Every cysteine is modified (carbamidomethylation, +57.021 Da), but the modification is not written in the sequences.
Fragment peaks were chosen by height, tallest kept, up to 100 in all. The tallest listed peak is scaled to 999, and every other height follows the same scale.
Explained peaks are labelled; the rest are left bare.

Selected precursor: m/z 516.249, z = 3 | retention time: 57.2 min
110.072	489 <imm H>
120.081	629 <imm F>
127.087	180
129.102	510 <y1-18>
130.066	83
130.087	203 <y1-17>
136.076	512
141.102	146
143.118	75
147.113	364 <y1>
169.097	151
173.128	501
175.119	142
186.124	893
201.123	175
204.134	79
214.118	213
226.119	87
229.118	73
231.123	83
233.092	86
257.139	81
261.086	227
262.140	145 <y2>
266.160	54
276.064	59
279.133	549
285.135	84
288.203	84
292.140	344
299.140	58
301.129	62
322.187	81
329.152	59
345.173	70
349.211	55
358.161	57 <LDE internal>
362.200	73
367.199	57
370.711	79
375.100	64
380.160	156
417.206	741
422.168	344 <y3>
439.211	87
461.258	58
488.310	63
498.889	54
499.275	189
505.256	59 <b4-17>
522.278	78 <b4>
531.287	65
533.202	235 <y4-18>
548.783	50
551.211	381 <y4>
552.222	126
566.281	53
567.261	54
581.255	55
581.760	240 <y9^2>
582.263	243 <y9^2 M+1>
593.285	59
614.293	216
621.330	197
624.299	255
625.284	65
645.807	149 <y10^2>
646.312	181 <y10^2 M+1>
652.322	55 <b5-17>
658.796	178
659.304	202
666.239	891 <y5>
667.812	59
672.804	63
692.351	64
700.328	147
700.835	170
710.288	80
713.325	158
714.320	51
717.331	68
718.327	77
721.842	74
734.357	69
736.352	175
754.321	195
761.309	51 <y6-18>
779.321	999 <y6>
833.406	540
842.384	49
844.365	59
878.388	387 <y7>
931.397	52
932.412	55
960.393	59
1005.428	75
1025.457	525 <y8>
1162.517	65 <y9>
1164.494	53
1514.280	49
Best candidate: (+43.01)-NVKHFVLDECDK
Estimated confidence: 99%
Modified residues: carbamylation on the N-terminus; Formula: C66H103N19O22S; Calculated mass: 1545.7246 Da; Matched intensity: 40%; Backbone bonds with an ion: 10 of 11; Observed mass: 1545.725 Da

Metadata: Organism(s): Homo sapiens. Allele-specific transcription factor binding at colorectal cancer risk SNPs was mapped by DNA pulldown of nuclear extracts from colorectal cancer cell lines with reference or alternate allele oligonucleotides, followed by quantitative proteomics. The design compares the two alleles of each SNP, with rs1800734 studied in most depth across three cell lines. The sample: strain: LoVo. Protease used: trypsin. Fragmentation was carried out by HCD.